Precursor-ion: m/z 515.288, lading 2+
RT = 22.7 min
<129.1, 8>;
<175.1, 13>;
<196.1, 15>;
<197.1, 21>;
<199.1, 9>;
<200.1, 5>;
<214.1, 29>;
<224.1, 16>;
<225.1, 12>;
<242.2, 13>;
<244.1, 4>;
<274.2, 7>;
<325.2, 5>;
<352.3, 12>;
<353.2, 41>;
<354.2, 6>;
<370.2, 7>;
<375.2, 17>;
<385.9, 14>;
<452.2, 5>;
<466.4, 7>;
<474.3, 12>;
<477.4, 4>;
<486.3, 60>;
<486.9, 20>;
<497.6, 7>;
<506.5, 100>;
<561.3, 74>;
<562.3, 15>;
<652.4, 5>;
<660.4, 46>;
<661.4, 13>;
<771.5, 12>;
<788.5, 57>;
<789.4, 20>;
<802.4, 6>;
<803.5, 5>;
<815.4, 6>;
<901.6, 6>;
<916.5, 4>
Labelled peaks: 175.1 [y1] | 214.1 [a2] | 224.1 [b2-H2O] | 242.2 [b2] | 352.3 [b3-H2O] | 353.2 [b3-NH3] | 354.2 [b3-NH3 isotope] | 370.2 [b3] | 375.2 [y3] | 385.9 [y7-H2O++] | 452.2 [b4-NH3] | 474.3 [y4] | 506.5 [precursor-H2O++] | 561.3 [y5] | 562.3 [y5 isotope] | 660.4 [y6] | 661.4 [y6 isotope] | 771.5 [y7-NH3] | 788.5 [y7] | 789.4 [y7 isotope] | 901.6 [y8]
Interpretation: QLQVSVAER (confidence 99%)
Modifications: none
Calculated monoisotopic mass: 1028.5615 Da
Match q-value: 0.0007
Order not shown by the fragments: A7-E8

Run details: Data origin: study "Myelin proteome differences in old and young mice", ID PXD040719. The sample analysed here came from Mus musculus. Sample details: strain: C57BL/6J; material: sciatic nerve myelin fraction (pooled nerves); extract: myelin isolated by sucrose gradient ultracentrifugation. Proteins were subjected to digestion with trypsin. Spectra were acquired by HCD fragmentation; the instrument was Orbitrap Fusion Lumos. Fragment tolerance: 0.5 m/z.